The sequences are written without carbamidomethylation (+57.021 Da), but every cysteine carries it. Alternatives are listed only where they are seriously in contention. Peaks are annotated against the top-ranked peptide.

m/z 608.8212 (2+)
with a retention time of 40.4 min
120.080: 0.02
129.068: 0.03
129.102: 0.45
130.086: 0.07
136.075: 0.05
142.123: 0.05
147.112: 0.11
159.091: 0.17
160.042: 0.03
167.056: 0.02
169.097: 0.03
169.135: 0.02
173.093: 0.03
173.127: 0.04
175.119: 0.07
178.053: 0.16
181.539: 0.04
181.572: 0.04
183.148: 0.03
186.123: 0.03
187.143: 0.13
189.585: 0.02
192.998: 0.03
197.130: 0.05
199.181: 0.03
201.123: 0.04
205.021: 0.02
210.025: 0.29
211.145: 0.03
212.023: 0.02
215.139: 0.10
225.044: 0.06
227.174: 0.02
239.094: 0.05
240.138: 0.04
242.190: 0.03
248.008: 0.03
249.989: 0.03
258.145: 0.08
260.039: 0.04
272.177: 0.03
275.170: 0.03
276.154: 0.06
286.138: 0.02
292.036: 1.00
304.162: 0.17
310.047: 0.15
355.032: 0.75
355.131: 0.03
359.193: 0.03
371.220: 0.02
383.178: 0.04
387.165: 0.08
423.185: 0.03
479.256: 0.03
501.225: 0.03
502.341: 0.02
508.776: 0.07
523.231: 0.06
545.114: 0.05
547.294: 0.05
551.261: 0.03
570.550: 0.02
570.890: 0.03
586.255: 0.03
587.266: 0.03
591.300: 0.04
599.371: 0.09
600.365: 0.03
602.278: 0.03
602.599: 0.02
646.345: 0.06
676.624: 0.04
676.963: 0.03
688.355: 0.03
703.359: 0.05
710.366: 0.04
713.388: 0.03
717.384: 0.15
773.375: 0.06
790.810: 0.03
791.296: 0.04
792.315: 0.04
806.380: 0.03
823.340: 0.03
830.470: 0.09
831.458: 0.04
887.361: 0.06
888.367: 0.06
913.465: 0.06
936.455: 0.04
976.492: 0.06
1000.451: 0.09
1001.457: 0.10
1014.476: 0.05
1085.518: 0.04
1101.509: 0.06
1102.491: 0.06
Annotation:
m/z 175.119: y1 +R
m/z 304.162: y2 +E
m/z 547.294: y4 +KD
m/z 646.345: y5 +V
m/z 717.384: y6 +A
m/z 359.193: y6(2+)
m/z 830.470: y7 +L
m/z 508.776: y8(2+) +W
m/z 387.165: b3 +AEW
m/z 913.465: b8
m/z 173.093: a2
m/z 159.091: imm(W)
Proposed peptides:
- AEWLAVKDER | 90%
Modifications: none | Mass error: +2.5 ppm | Share of listed intensity explained: 14% | Bonds covered: 7 of 9 | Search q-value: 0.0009 | From protein: Soluble calcium-activated nucleotidase 1 (CANT1, Q8WVQ1) | Observed mass: 1215.628 Da | Order not shown by the fragments: A1-E2, K7-D8

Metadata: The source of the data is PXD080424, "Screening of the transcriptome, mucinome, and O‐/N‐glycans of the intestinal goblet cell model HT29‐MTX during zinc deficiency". Sampled organism(s): Homo sapiens. The proteins were cleaved with trypsin. Instrument: Orbitrap Eclipse (fragmentation by HCD).